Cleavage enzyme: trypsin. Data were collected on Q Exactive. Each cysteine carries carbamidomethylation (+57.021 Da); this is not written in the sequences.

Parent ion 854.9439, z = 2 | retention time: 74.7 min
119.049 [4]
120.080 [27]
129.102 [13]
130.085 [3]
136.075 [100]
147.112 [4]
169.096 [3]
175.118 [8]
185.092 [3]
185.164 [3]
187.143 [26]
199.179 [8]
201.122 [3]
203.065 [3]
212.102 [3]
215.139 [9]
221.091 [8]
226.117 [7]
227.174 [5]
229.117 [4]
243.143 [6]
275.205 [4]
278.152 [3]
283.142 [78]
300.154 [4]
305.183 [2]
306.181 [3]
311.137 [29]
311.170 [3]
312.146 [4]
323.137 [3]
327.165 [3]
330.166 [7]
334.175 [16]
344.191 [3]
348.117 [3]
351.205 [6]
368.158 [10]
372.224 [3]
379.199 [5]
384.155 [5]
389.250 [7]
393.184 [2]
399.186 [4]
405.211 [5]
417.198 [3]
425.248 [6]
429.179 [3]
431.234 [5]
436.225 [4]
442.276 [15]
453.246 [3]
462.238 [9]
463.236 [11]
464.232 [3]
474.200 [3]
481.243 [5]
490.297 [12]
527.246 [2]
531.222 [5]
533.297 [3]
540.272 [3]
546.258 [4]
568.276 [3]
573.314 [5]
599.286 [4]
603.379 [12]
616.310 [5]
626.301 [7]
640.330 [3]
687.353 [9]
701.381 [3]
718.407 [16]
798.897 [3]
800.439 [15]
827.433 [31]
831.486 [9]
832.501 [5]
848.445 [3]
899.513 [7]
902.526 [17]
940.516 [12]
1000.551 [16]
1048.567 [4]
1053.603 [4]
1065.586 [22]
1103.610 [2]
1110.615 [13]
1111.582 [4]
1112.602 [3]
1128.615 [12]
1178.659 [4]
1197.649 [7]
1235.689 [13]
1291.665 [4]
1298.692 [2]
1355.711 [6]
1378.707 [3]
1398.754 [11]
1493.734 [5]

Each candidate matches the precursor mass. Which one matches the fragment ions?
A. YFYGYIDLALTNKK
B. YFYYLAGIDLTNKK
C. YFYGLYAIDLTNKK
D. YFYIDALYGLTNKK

C (YFYGLYAIDLTNKK). Matched ions (b and y): 12 for A, 11 for B, 16 for C and 9 for D.

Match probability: 0.99
Fragment matches:
120.080  immonium F
129.102  y1-H2O
130.085  y1-NH3
136.075  immonium Y
147.112  y1
187.143  internal LT-CO
201.122  internal ID-CO
215.139  internal LT
221.091  internal YG
229.117  internal ID
243.143  internal NK
275.205  y2
283.142  a2
300.154  internal AID
311.137  b2
330.166  internal DLT
334.175  internal YGL
344.191  internal TNK
368.158  internal FYG
372.224  y3-NH3
389.250  y3
405.211  internal GLYA
474.200  b3
481.243  internal FYGL
490.297  y4
531.222  b4
533.297  y9 2+
603.379  y5
626.301  b5-H2O
701.381  y6-NH3
718.407  y6
831.486  y7
902.526  y8
1048.567  y9-NH3
1065.586  y9
1178.659  y10
1235.689  y11
1398.754  y12